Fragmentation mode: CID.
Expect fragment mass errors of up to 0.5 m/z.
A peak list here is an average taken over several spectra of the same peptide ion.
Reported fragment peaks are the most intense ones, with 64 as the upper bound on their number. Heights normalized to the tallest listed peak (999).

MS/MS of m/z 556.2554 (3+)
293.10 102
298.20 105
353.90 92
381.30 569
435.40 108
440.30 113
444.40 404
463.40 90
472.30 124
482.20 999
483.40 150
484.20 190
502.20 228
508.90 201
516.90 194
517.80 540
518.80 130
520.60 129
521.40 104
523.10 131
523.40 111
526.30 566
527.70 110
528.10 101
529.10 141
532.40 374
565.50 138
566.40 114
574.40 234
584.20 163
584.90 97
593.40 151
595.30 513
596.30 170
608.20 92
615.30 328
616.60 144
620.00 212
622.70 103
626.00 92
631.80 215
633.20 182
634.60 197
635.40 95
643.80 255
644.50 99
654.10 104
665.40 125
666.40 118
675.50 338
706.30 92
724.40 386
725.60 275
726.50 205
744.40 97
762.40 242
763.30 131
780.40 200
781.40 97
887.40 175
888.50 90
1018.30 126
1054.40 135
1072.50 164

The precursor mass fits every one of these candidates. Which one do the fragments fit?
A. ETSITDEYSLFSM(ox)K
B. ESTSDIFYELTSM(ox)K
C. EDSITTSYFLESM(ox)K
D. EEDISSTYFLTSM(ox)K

B - ESTSDIFYELTSM(ox)K. Matches (b and y ions) = 4 for A, 16 for B, 1 for C and 7 for D.

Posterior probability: 99%
Assigned peaks:
* 482.20 = y4
* 381.30 = y3
* 517.80 = y8²⁺
* 595.30 = y5
* 444.40 = y7²⁺
* 724.40 = y6
* 675.50 = y11²⁺
* 615.30 = b6-H2O
* 643.80 = b11²⁺
* 574.40 = y9²⁺
* 502.20 = b5-H2O
* 631.80 = y10²⁺
* 780.40 = b7
* 633.20 = b6
* 887.40 = y7
* 596.30 = y5 iso1
* 1072.50 = b9
* 593.40 = b10²⁺
* 483.40 = y4 iso1
* 472.30 = b8²⁺
* 781.40 = b7 iso1
* 706.30 = y6-H2O
* 888.50 = y7 iso1